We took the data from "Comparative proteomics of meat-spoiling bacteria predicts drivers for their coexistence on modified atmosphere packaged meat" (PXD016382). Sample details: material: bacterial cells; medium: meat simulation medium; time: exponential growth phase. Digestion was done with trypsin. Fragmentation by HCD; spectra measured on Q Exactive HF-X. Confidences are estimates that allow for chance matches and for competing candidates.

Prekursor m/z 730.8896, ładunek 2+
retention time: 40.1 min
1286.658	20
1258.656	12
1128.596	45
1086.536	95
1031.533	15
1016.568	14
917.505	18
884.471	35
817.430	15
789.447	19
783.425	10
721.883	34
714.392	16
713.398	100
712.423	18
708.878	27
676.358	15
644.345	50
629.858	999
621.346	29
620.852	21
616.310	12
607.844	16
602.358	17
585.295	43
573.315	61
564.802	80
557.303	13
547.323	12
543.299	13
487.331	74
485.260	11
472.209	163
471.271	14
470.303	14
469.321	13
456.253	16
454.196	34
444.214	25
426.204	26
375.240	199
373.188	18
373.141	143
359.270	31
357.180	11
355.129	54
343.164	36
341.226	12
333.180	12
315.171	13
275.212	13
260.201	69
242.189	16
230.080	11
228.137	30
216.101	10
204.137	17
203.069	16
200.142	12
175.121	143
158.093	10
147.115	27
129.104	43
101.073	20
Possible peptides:
* SDIPTFRPGDTVR [90%]
PTMs: none
Molecular formula: C63H101N19O21
Mass error: +15.5 ppm
Cleavages seen: 5 of 12
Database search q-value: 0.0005
Taxon: Carnobacterium divergens
Neutral mass: 1459.765 Da
Order not fixed by the main ion series: S1-D2, P4-R7, P8-D10, T11-V12
Explained peaks: 175.121: y1 +R, 375.240: y3 +TV, 644.345: y6 +PGD, 573.315: y10 2+, 629.858: y11 2+ +I, 203.069: b2 +SD, 817.430: b7, 1086.536: b10 +PGD, 1286.658: b12 +TV, 158.093: y1-NH3, 783.425: y7-NH3, 1031.533: y9-NH3, 1128.596: y10-NH3, 564.802: y10-NH3 2+, 620.852: y11-H2O 2+, 621.346: y11-NH3 2+, 585.295: b11-H2O 2+, 1258.656: a12, 721.883: precursor-H2O 2+